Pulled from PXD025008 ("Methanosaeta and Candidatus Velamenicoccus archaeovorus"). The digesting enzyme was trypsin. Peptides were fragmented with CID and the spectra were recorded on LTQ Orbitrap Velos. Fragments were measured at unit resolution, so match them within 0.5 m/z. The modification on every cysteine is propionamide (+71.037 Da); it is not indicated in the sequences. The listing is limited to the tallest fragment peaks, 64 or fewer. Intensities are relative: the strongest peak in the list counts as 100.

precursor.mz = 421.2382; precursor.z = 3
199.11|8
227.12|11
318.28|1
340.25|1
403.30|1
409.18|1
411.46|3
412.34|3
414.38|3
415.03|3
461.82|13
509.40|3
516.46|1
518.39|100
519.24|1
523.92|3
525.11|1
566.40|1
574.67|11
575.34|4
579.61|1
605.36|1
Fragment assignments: y9++ = 461.82 | y10++ +I = 518.39 | y11++ +L = 574.67 | b2+ +IL = 227.12 | b4+ +IA = 411.46 | y10-H2O++ = 509.40 | a2+ = 199.11
Ranked matches:
1) ILIATDGSEKSK: 90%
Mods: none | Mass error: +0.2 ppm | Residues the ladder does not order: T5-K12